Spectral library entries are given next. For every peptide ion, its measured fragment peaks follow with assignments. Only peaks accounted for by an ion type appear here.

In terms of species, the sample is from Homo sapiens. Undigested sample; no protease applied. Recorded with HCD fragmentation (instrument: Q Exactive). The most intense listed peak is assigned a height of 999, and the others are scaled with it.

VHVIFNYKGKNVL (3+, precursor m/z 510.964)
	209.139  330 a2
	213.159  187 y2-H2O
	231.171  58 y2
	237.134  999 b2
	336.203  261 b3
	399.235  87 y10+++
	449.288  72 b4
	477.942  327 y12+++
	530.330  132 y5
	541.804  126 y9++
	596.354  115 b5
	598.347  81 y10++
	647.878  128 y11++
	650.863  73 b11++
	658.424  113 y6
	710.394  70 b6
	821.485  84 y7
	935.529  69 y8
	1082.595  70 y9
Estimated confidence: 99%

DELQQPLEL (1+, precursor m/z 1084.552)
	183.149  139 int(PL-CO)
	211.144  226 int(PL)
	217.082  43 a2
	226.118  17 int(QP)
	242.150  267 int(LQ)
	243.134  284 y2-H2O
	245.076  418 b2
	257.124  323 int(QQ)
	261.144  125 y2
	322.176  22 int(PLE-H2O)
	330.166  35 a3
	339.202  55 int(QPL)
	340.186  293 int(PLE)
	353.182  90 int(ELQ-H2O)
	356.217  18 y3-H2O
	358.160  325 b3
	370.208  153 int(LQQ)
	371.191  16 int(ELQ)
	374.228  58 y3
	453.270  75 y4-H2O
	458.224  27 a4
	467.260  16 int(LQQP)
	468.207  53 b4-H2O
	468.245  39 int(QPLE)
	469.192  27 b4-NH3
	471.280  999 y4
	486.219  319 b4
	499.252  13 int(ELQQ)
	581.329  213 y5-H2O
	582.319  18 y5-NH3
	586.283  18 a5
	596.262  62 b5-H2O
	597.250  67 b5-NH3
	599.339  152 y5
	614.277  344 b5
	693.317  14 b6-H2O
	694.304  22 b6-NH3
	709.387  54 y6-H2O
	710.372  25 y6-NH3
	711.329  49 b6
	727.400  19 y6
	806.406  20 b7-H2O
	807.387  24 b7-NH3
	824.414  65 b7
	935.445  29 b8-H2O
	936.429  22 b8-NH3
	953.456  81 b8
	1066.542  12 prec-H2O
Estimated confidence: 99%

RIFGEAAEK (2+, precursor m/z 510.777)
	112.087  68 R-NH3 immonium
	120.081  227 F immonium
	129.102  999 y1-H2O
	130.086  557 y1-NH3
	147.113  889 y1
	258.145  372 y2-H2O
	276.156  401 y2
	337.685  55 b6++
	347.192  111 y3
	418.230  151 y4
	429.215  384 b8-NH3++
	501.771  177 prec-H2O++
	502.267  160 prec-NH3++
	575.331  65 a5
	586.302  49 b5-NH3
	603.325  408 b5
	674.362  548 b6
	717.403  385 a7
	745.399  801 b7
	751.361  57 y7
	846.446  403 a8
	874.441  864 b8
Estimated confidence: 99%

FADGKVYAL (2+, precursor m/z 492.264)
	120.081  999 F immonium
	132.102  278 y1
	136.075  104 Y immonium
	186.124  37 int(GK)
	191.118  348 a2
	203.139  98 y2
	207.113  17 int(YA-CO)
	219.112  138 b2
	235.107  15 int(YA)
	263.139  24 int(VY)
	301.150  39 b6-NH3++
	334.139  21 b3
	372.187  26 int(ADGK)
	400.218  96 int(DGKV)
	519.256  20 b5
	618.322  19 b6
	650.386  25 y6
	765.414  120 y7
	781.390  28 b7
	836.456  82 y8
	852.428  25 b8
Estimated confidence: 99%